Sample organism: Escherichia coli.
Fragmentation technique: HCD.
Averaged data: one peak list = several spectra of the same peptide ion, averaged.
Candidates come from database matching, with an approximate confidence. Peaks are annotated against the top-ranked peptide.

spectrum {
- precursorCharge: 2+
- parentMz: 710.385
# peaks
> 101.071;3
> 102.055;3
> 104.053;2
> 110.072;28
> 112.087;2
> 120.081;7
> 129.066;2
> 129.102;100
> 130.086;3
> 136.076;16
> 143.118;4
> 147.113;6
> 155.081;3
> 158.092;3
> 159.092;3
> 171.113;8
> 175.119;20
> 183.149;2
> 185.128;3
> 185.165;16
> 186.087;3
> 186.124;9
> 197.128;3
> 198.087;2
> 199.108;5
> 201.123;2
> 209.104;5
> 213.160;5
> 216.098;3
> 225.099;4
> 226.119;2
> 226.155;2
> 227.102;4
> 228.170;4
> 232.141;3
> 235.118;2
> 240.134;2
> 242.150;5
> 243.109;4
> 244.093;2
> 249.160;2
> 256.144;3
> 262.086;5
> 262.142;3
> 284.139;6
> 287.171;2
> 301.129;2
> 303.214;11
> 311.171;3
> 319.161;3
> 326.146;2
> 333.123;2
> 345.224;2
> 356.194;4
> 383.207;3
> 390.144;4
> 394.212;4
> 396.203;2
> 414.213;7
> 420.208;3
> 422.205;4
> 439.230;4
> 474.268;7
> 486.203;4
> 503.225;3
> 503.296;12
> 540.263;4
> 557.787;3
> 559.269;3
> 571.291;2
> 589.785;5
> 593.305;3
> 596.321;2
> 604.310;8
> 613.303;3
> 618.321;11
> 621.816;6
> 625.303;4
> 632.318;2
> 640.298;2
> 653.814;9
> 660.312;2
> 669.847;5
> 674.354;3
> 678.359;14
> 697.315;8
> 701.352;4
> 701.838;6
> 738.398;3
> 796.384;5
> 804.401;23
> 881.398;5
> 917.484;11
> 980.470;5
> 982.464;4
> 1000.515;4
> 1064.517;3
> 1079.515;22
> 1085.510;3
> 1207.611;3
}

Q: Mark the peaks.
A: 136.076 (immonium Y), 159.092 (immonium W), 185.165 (a2), 213.160 (b2), 262.142 (y2), 319.161 (y3), 420.208 (y4), 540.263 (y10^2), 604.310 (y11^2), 640.298 (y6), 697.315 (y7), 796.384 (y8), 982.464 (y9), 1079.515 (y10), 1207.611 (y11)

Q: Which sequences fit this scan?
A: LVKPWVGGYTGKD - 99%